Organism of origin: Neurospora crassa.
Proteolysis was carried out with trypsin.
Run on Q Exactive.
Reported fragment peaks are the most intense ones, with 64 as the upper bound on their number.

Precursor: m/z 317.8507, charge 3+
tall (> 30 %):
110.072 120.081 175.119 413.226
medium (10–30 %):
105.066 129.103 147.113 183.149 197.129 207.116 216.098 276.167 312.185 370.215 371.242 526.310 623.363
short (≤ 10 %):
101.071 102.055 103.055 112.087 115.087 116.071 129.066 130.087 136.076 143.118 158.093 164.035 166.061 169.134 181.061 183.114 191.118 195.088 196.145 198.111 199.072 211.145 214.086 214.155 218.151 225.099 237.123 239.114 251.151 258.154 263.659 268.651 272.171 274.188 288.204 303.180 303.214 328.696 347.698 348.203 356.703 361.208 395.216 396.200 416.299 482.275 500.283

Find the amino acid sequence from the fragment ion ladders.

Given a precursor m/z of 317.8507 and a charge of 3+, the neutral mass equals 950.530 Da.

Take water plus a proton (19.018) as the start and read the y series from the C-terminus:
y1 175.119: +156.101 = R
y2 276.167: +101.048 = T
y3 413.226: +137.059 = H
y4 526.310: +113.084 = L/I
y5 623.363: +97.053 = P
Going from the last y ion to the whole peptide (MH+): 328.17 = a stretch of undetermined residues

That gives [328.17 Da]PLHTR; these steps do not settle the rest. Read L as L or I.

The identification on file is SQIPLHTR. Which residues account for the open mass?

328.17: SQI, 328.175 by calculation
Calculated mass 950.530 Da; observed 950.530 Da.

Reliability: very strong
Peak assignments: immonium Q (101.07), immonium H (110.07), immonium R-NH3 (112.09), y1-NH3 (158.09), y1 (175.12), int IP-CO (183.15), y3-H2O++ (198.11), b2-NH3 (199.07), y3++ (207.12), int IP (211.15), b2 (216.10), int HT (239.11), int LH (251.15), y2-H2O (258.15), y4++ (263.66), y2 (276.17), y5-H2O++ (303.18), y5++ (312.19), int PLH (348.20), y3-H2O (395.22), y3-NH3 (396.20), y3 (413.23), y4 (526.31), y5 (623.36)